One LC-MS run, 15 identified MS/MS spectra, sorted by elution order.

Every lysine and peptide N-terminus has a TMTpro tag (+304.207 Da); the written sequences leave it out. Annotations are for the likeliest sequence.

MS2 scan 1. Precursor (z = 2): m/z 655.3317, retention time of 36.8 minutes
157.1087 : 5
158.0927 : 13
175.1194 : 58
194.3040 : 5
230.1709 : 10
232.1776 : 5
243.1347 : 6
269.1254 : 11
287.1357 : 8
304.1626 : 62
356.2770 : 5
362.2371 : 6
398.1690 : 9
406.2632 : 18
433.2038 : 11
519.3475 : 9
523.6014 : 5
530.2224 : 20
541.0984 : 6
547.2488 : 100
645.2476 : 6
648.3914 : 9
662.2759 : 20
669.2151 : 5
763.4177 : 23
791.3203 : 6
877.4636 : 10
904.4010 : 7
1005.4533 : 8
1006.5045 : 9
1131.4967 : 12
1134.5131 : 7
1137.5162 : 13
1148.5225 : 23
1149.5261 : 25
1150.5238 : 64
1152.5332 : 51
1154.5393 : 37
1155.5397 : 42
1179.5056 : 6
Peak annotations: 175.1194 -> y1 +R, 304.1626 -> y2 +E, 433.2038 -> y3 +E, 547.2488 -> y4 +N, 662.2759 -> y5 +D, 791.3203 -> y6 +E, 904.4010 -> y7 +L, 406.2632 -> b1 +T, 519.3475 -> b2 +L, 648.3914 -> b3 +E, 763.4177 -> b4 +D, 877.4636 -> b5 +N, 1006.5045 -> b6 +E, 157.1087 -> y1-H2O, 158.0927 -> y1-NH3, 287.1357 -> y2-NH3, 530.2224 -> y4-NH3, 645.2476 -> y5-NH3, 243.1347 -> internal-LE
Peptide: TLEDNEER (confidence 0.99)
Precursor mass error: +0.5 ppm
Organism: Mus musculus
Precursor neutral mass: 1308.649 Da

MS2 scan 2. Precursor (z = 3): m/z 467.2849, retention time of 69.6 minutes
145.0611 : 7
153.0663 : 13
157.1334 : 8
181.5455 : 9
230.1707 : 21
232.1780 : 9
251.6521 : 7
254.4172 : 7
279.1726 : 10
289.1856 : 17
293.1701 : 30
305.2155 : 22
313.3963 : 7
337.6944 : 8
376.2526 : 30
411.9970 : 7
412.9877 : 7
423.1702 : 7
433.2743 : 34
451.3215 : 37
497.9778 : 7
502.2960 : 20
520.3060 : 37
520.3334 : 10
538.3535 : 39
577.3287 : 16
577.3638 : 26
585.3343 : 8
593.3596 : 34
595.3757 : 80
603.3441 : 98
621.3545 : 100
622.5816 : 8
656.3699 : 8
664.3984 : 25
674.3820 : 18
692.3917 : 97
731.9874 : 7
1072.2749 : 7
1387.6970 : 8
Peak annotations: 451.3215 -> y1 +K, 538.3535 -> y2 +S, 595.3757 -> y3 +G, 376.2526 -> b1 +A, 433.2743 -> b2 +G, 520.3060 -> b3 +S, 621.3545 -> b4 +T, 692.3917 -> b5 +A, 577.3638 -> y3-H2O, 289.1856 -> y3-H2O(2+), 502.2960 -> b3-H2O, 603.3441 -> b4-H2O, 674.3820 -> b5-H2O, 593.3596 -> a4, 664.3984 -> a5, 145.0611 -> internal-GS, 305.2155 -> whole tag
Peptide: AGSTALGSK (confidence 0.99)
Precursor mass error: +0.1 ppm
Organism: Mus musculus
Precursor neutral mass: 1398.833 Da

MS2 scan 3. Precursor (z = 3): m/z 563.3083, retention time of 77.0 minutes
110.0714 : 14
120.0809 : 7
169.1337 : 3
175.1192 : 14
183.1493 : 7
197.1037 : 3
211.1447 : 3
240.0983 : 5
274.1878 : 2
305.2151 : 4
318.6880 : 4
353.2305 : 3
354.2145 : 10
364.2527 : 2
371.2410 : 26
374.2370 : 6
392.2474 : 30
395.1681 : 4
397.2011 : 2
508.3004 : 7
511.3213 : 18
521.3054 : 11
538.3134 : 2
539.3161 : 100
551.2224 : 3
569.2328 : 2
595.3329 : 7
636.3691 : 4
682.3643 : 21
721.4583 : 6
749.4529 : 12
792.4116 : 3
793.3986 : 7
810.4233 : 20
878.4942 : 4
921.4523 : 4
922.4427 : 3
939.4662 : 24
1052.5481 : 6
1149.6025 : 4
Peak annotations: 175.1192 -> y1 +R, 274.1878 -> y2 +V, 371.2410 -> y3 +P, 508.3004 -> y4 +H, 595.3329 -> y5 +S, 682.3643 -> y6 +S, 810.4233 -> y7 +Q, 939.4662 -> y8 +E, 1052.5481 -> y9 +I, 1149.6025 -> y10 +P, 392.2474 -> b1 +S, 539.3161 -> b2 +F, 636.3691 -> b3 +P, 749.4529 -> b4 +I, 878.4942 -> b5 +E, 353.2305 -> y3-H2O, 354.2145 -> y3-NH3, 792.4116 -> y7-H2O, 793.3986 -> y7-NH3, 397.2011 -> y7-NH3(2+), 921.4523 -> y8-H2O, 922.4427 -> y8-NH3, 521.3054 -> b2-H2O, 364.2527 -> a1, 511.3213 -> a2, 721.4583 -> a4, 183.1493 -> internal-PI-CO, 211.1447 -> internal-PI, 110.0714 -> imm H, 120.0809 -> imm F, 305.2151 -> whole tag
Peptide: SFPIEQSSHPVR (confidence 0.99)
Precursor mass error: +1.0 ppm
Organism: Mus musculus
Precursor neutral mass: 1686.903 Da

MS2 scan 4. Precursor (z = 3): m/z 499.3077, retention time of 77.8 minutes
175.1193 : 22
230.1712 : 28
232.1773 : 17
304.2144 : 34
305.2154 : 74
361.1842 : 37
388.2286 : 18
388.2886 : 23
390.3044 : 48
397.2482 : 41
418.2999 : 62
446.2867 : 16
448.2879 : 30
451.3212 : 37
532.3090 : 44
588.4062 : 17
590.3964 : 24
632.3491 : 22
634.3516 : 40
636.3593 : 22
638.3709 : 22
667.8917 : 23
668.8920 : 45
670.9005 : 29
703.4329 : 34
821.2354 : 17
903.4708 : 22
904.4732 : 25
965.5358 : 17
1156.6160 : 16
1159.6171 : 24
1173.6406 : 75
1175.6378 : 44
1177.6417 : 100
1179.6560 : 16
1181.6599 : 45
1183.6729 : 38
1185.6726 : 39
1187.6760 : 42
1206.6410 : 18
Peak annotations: 451.3212 -> y1 +K, 304.2144 -> y2(2+) +R, 397.2482 -> y4(2+) +AD, 965.5358 -> y6 +GD, 418.2999 -> b1 +I, 588.4062 -> b3 +IG, 703.4329 -> b4 +D, 590.3964 -> y2-NH3, 390.3044 -> a1, 305.2154 -> whole tag
Peptide: IIGDADRK (confidence 0.99)
Precursor mass error: -0.2 ppm
Organism: Mus musculus
Precursor neutral mass: 1494.901 Da

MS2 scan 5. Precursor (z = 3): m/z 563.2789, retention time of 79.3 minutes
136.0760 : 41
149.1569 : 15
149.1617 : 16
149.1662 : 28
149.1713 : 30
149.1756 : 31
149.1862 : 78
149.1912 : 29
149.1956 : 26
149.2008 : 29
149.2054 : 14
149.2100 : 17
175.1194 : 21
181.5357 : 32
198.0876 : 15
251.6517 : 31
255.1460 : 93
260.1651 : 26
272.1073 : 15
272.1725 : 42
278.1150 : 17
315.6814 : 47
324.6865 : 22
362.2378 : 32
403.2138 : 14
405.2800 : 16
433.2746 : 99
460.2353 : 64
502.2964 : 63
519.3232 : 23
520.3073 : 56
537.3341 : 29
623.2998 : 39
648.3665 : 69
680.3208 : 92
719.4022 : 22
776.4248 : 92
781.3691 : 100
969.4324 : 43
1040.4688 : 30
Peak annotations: 175.1194 -> y1 +R, 272.1725 -> y2 +P, 403.2138 -> y3 +M, 460.2353 -> y4 +G, 623.2998 -> y5 +Y, 680.3208 -> y6 +G, 781.3691 -> y7 +T, 969.4324 -> y9 +GM, 1040.4688 -> y10 +A, 362.2378 -> b1 +G, 433.2746 -> b2 +A, 520.3073 -> b3 +S, 648.3665 -> b4 +Q, 719.4022 -> b5 +A, 776.4248 -> b6 +G, 255.1460 -> y2-NH3, 502.2964 -> b3-H2O, 405.2800 -> a2, 278.1150 -> internal-GYG, 136.0760 -> imm Y
Peptide: GASQAGMTGYGMPR (confidence 0.99)
Precursor mass error: +0.4 ppm
Precursor neutral mass: 1686.815 Da

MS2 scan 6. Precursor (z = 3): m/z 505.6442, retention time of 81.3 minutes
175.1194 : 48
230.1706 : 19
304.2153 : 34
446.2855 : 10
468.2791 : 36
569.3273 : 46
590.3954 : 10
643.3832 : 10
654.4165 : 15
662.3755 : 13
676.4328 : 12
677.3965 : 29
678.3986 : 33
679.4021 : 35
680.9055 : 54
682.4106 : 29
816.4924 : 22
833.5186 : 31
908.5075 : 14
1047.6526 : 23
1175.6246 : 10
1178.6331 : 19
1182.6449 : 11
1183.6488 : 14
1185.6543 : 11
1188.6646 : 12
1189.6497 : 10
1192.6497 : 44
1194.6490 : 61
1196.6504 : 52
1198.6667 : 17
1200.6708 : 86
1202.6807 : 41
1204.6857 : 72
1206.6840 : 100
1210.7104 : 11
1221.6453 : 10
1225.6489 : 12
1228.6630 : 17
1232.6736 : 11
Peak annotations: 175.1194 -> y1 +R, 304.2153 -> y2(2+) +K, 833.5186 -> y4 +PE, 1047.6526 -> y6 +TL, 468.2791 -> b1 +Y, 569.3273 -> b2 +T, 682.4106 -> b3 +L, 908.5075 -> b5 +PE, 590.3954 -> y2-NH3, 816.4924 -> y4-NH3, 654.4165 -> a3
Peptide: YTLPEKR (confidence 0.98)
Precursor mass error: -0.4 ppm
Organism: Mus musculus
Precursor neutral mass: 1513.911 Da

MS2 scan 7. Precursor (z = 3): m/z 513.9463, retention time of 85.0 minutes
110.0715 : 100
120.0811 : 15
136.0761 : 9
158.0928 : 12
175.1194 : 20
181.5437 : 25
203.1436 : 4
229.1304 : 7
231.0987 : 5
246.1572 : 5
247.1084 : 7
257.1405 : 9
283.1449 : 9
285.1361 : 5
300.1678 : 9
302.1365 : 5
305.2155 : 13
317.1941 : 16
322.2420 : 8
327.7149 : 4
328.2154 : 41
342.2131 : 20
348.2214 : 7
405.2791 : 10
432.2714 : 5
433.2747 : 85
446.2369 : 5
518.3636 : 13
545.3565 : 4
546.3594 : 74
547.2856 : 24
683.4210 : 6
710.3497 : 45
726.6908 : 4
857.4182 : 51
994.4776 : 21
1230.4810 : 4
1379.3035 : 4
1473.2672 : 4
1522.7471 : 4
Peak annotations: 175.1194 -> y1 +R, 246.1572 -> y2 +A, 317.1941 -> y3 +A, 446.2369 -> y4 +E, 547.2856 -> y5 +T, 710.3497 -> y6 +Y, 857.4182 -> y7 +F, 994.4776 -> y8 +H, 433.2747 -> b1 +Q, 546.3594 -> b2 +L, 683.4210 -> b3 +H, 342.2131 -> b3(2+), 158.0928 -> y1-NH3, 229.1304 -> y2-NH3, 300.1678 -> y3-NH3, 405.2791 -> a1, 518.3636 -> a2, 231.0987 -> internal-TE, 257.1405 -> internal-HF-CO, 285.1361 -> internal-HF, 302.1365 -> internal-TEA, 110.0715 -> imm H, 120.0811 -> imm F, 136.0761 -> imm Y, 305.2155 -> whole tag
Peptide: QLHFYTEAAR (confidence 0.99)
Precursor mass error: +0.3 ppm
Organism: Mus musculus
Precursor neutral mass: 1538.817 Da

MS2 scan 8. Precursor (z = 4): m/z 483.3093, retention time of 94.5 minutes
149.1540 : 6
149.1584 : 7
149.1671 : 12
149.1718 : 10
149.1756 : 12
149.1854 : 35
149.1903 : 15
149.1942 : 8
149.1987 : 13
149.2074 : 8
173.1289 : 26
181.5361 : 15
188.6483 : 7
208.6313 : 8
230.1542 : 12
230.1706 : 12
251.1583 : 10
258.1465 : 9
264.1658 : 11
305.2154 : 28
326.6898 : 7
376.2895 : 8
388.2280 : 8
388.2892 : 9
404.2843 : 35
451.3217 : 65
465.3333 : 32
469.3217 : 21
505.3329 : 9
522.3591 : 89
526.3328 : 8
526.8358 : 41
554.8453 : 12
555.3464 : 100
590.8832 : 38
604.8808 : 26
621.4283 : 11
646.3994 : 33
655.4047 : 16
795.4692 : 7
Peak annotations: 451.3217 -> y1 +K, 522.3591 -> y2 +A, 621.4283 -> y3 +V, 404.2843 -> b1 +V, 505.3329 -> b2 +T, 469.3217 -> b3(2+) +K, 526.8358 -> b4(2+) +D, 555.3464 -> b5(2+) +G, 604.8808 -> b6(2+) +V, 655.4047 -> b7(2+) +T, 646.3994 -> b7-H2O(2+), 376.2895 -> a1, 258.1465 -> internal-GVT, 305.2154 -> whole tag
Peptide: VTKDGVTVAK (confidence 0.99)
Precursor mass error: +0.0 ppm
Organism: Mus musculus
Precursor neutral mass: 1929.208 Da

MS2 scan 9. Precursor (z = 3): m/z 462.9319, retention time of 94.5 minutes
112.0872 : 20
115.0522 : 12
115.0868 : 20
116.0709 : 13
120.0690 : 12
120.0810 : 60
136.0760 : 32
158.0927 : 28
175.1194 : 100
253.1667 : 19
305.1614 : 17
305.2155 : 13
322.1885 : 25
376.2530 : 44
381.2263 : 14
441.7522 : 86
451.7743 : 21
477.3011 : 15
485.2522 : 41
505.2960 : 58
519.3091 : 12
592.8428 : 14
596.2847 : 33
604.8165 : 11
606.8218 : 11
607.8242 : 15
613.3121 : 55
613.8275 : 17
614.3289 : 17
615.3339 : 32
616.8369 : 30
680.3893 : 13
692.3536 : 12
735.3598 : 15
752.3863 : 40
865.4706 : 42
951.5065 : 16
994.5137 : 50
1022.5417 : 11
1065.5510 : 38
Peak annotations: 175.1194 -> y1 +R, 322.1885 -> y2 +F, 485.2522 -> y3 +Y, 613.3121 -> y4 +Q, 441.7522 -> y6(2+) +LR, 376.2530 -> b1 +A, 505.2960 -> b2 +E, 451.7743 -> b5(2+) +LRQ, 158.0927 -> y1-NH3, 305.1614 -> y2-NH3, 596.2847 -> y4-NH3, 752.3863 -> y5-NH3, 865.4706 -> y6-NH3, 994.5137 -> y7-NH3, 477.3011 -> a2, 112.0872 -> imm R-NH3, 120.0810 -> imm F, 136.0760 -> imm Y, 305.2155 -> whole tag
Peptide: AELRQYFR (confidence 0.99)
Precursor mass error: -0.1 ppm
Organism: Mus musculus
Precursor neutral mass: 1385.774 Da

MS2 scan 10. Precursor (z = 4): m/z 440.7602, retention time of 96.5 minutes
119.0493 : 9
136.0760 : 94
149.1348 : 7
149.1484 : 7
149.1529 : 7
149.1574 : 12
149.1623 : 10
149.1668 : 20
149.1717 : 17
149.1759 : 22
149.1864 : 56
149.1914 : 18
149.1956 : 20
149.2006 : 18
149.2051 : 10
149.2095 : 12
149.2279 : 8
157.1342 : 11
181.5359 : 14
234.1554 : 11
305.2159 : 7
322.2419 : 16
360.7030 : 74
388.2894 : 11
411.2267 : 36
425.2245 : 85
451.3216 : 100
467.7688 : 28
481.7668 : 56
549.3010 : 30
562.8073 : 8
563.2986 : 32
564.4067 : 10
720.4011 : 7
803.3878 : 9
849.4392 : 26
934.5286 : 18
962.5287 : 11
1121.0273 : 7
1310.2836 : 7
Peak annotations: 451.3216 -> y1 +K, 564.4067 -> y2 +I, 720.4011 -> b4, 360.7030 -> b4(2+), 849.4392 -> b5 +E, 425.2245 -> b5(2+), 962.5287 -> b6 +L, 481.7668 -> b6(2+), 563.2986 -> b7(2+) +Y, 934.5286 -> a6, 136.0760 -> imm Y, 305.2159 -> whole tag
Peptide: RGSDELYAIK (confidence 0.99)
Precursor mass error: -0.5 ppm
Organism: Mus musculus
Precursor neutral mass: 1759.012 Da

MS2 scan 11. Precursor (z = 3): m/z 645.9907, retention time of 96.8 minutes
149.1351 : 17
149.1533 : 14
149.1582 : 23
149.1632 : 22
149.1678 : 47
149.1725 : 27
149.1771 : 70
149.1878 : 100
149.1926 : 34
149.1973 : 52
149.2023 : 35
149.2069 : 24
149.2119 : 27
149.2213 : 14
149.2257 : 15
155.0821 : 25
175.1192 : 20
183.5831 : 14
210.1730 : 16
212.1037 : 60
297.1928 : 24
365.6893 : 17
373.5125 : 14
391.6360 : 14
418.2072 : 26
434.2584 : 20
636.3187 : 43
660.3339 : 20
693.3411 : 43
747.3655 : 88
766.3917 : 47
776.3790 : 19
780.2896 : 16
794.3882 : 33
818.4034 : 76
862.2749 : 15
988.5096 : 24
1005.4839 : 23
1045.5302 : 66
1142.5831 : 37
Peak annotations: 175.1192 -> y1 +R, 418.2072 -> y3 +NE, 660.3339 -> y5 +LE, 747.3655 -> y6 +S, 818.4034 -> y7 +A, 988.5096 -> y9 +GL, 1045.5302 -> y10 +G, 1142.5831 -> y11 +P, 434.2584 -> b1 +E, 636.3187 -> b3 +SD, 693.3411 -> b4 +G, 794.3882 -> b5 +T, 1005.4839 -> b8 +PGG, 776.3790 -> b5-H2O, 766.3917 -> a5, 155.0821 -> internal-PG, 212.1037 -> internal-PGG
Peptide: ESDGTPGGLASLENER (confidence 0.99)
Precursor mass error: -0.2 ppm
Organism: Mus musculus
Precursor neutral mass: 1934.950 Da

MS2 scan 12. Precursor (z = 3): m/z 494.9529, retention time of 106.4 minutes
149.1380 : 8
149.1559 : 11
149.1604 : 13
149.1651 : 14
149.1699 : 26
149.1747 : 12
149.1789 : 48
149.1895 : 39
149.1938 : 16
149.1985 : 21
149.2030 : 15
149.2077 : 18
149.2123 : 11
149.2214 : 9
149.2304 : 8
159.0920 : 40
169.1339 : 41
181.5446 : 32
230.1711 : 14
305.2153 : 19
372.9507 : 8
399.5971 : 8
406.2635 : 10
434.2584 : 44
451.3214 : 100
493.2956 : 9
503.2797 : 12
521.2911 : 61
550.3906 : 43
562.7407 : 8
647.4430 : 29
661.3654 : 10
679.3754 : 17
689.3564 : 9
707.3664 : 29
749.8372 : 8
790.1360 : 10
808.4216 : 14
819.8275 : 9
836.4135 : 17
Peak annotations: 451.3214 -> y1 +K, 550.3906 -> y2 +V, 647.4430 -> y3 +P, 434.2584 -> b1 +E, 521.2911 -> b2 +S, 707.3664 -> b3 +W, 836.4135 -> b4 +E, 503.2797 -> b2-H2O, 689.3564 -> b3-H2O, 406.2635 -> a1, 493.2956 -> a2, 679.3754 -> a3, 808.4216 -> a4, 159.0920 -> imm W, 305.2153 -> whole tag
Peptide: ESWEPVK (confidence 0.99)
Precursor mass error: -0.4 ppm
Organism: Mus musculus
Precursor neutral mass: 1481.837 Da

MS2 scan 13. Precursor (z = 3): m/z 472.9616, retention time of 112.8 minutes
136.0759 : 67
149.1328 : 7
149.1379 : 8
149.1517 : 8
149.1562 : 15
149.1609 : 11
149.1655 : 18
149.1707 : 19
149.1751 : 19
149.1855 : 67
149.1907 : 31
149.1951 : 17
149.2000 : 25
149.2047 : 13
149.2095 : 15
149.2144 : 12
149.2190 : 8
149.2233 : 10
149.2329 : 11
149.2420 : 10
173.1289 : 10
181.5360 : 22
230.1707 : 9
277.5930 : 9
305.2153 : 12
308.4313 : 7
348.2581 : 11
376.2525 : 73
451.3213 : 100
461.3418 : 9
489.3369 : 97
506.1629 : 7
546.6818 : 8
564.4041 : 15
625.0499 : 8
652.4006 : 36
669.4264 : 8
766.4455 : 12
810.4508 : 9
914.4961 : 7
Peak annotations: 451.3213 -> y1 +K, 564.4041 -> y2 +I, 376.2525 -> b1 +A, 489.3369 -> b2 +L, 652.4006 -> b3 +Y, 766.4455 -> b4 +N, 348.2581 -> a1, 461.3418 -> a2, 136.0759 -> imm Y, 305.2153 -> whole tag
Peptide: ALYNSIK (confidence 0.98)
Precursor mass error: -0.3 ppm
Organism: Mus musculus
Precursor neutral mass: 1415.863 Da

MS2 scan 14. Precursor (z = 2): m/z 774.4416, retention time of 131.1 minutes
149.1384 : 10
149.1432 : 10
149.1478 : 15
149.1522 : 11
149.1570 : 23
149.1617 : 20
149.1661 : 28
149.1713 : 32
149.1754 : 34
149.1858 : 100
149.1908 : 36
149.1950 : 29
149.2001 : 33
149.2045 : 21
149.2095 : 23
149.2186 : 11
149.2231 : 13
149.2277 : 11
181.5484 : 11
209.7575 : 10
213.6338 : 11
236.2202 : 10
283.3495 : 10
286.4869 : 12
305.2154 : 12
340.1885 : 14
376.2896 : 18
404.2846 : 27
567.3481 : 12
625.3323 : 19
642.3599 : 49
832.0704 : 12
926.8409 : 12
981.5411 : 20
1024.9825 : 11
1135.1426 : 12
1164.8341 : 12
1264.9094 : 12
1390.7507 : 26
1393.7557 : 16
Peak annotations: 642.3599 -> y5, 981.5411 -> y8 +PLE, 404.2846 -> b1 +V, 567.3481 -> b2 +Y, 625.3323 -> y5-NH3, 376.2896 -> a1, 305.2154 -> whole tag
Peptide: VYPLEPELQR (confidence 0.90)
Precursor mass error: +0.4 ppm
Precursor neutral mass: 1546.869 Da

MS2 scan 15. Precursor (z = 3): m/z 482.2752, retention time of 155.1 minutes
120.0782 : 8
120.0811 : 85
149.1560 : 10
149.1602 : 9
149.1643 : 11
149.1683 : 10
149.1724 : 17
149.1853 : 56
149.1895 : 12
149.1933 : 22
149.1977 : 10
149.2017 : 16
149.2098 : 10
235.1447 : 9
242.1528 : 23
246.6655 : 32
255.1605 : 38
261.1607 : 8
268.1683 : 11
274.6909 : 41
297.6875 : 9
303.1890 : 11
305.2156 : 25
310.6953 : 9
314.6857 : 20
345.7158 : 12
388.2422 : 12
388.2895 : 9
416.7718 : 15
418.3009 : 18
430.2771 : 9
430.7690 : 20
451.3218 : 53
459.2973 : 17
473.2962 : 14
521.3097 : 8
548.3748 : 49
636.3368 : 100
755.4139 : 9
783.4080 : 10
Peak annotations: 451.3218 -> y1 +K, 548.3748 -> y2 +P, 274.6909 -> y2(2+), 418.3009 -> b1 +L, 521.3097 -> b2 +C, 636.3368 -> b3 +D, 783.4080 -> b4 +F, 755.4139 -> a4, 120.0811 -> imm F, 305.2156 -> whole tag
Peptide: LCDFNPK (confidence 0.99)
Precursor mass error: -0.2 ppm
Precursor neutral mass: 1443.804 Da

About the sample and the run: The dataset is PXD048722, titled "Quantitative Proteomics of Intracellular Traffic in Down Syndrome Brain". The sample was sourced from Mus musculus. The study asks whether chronic fluoxetine treatment in young adulthood changes the synaptic proteome of the cerebral cortex in the Ts65Dn Down syndrome mouse model compared with euploid littermates. Male trisomic and euploid mice received fluoxetine or water from 28 to 88 days of age (4 per group), and synaptic fractions were compared by multiplexed quantitative proteomics. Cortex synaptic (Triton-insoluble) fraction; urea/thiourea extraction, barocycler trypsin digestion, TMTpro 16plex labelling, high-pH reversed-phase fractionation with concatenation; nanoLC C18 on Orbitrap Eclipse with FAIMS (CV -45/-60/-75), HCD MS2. Sample conditions: strain: Ts65Dn x B6C3F1 offspring; material: cerebral cortex synaptic fraction; extract: Triton-insoluble synaptic fraction. Proteins were proteolysed with trypsin.